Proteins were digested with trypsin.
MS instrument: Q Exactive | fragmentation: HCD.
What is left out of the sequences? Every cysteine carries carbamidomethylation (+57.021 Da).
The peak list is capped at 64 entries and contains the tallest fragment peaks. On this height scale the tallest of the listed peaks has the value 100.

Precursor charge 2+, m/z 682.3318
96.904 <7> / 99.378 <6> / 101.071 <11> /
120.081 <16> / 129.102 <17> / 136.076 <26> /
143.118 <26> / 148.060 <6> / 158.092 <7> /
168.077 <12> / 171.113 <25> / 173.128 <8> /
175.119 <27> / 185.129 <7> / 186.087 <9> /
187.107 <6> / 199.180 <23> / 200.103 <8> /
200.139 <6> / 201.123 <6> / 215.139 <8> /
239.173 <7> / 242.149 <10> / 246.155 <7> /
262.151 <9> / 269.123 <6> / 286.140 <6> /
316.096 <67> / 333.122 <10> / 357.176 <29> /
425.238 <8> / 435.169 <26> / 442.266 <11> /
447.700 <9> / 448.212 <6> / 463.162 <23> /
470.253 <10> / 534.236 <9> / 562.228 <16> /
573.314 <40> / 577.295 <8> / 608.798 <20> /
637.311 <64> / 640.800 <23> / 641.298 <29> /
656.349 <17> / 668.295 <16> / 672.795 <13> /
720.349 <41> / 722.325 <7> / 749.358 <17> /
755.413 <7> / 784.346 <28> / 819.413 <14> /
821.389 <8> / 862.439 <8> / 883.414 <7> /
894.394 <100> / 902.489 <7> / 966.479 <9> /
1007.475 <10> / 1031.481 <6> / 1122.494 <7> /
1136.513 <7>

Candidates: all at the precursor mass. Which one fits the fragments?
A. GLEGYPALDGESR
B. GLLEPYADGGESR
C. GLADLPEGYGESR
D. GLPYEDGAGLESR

Option C, GLADLPEGYGESR. Matched fragment ions of the b and y series: 6 for A, 4 for B, 11 for C and 3 for D.

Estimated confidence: 90%
Annotated peaks:
imm. Y 136.076
a2 143.118
y1-NH3 158.092
b2 171.113
y1 175.119
b3 242.149
y2 262.151
b4 357.176
y8(2+) 447.700
y4 448.212
y6 668.295
y8 894.394
y9 1007.475
y10 1122.494